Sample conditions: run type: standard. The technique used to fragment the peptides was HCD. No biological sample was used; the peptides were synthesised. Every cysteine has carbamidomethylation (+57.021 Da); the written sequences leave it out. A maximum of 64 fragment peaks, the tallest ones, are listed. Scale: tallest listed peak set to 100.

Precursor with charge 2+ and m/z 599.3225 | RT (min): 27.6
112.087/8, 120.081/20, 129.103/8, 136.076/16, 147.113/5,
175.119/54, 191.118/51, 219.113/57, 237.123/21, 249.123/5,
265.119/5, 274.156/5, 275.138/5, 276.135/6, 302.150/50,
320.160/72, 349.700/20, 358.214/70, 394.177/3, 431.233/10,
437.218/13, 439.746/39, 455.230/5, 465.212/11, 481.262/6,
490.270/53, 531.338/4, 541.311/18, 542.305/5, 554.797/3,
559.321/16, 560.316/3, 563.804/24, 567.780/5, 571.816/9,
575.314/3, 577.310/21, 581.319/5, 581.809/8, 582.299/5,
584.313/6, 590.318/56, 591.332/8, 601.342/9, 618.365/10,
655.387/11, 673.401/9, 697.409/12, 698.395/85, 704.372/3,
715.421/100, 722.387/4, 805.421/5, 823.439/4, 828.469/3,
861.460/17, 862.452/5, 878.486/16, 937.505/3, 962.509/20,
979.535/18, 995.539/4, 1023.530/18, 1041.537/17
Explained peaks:
* 175.119 = y1 +R
* 531.338 = y4 +SLR
* 618.365 = y5 +S
* 715.421 = y6 +P
* 358.214 = y6²⁺
* 878.486 = y7 +Y
* 439.746 = y7²⁺
* 979.535 = y8 +T
* 490.270 = y8²⁺
* 563.804 = y9²⁺ +F
* 219.113 = b2 +AF
* 320.160 = b3 +T
* 1023.530 = b9
* 601.342 = y5-NH3
* 697.409 = y6-H2O
* 698.395 = y6-NH3
* 349.700 = y6-NH3²⁺
* 861.460 = y7-NH3
* 431.233 = y7-NH3²⁺
* 962.509 = y8-NH3
* 481.262 = y8-H2O²⁺
* 554.797 = y9-H2O²⁺
* 302.150 = b3-H2O
* 465.212 = b4-H2O
* 191.118 = a2
* 590.318 = precursor-H2O²⁺
* 237.123 = internal TY-CO
* 249.123 = internal FT
* 265.119 = internal TY
* 541.311 = internal PSSLR
* 112.087 = immonium R-NH3
* 120.081 = immonium F
* 136.076 = immonium Y
Peptide: AFTYPSSLRR
Confidence: 0.99
Lower-ranked matches: nothing close
Mods: none
Molecular formula: C54H84N16O15
Calculated monoisotopic mass: 1196.6302 Da
Share of listed intensity explained: 82%
Cleavages seen: 7 of 9
Measured neutral mass: 1196.630 Da
Residues the ladder does not order: S7-R9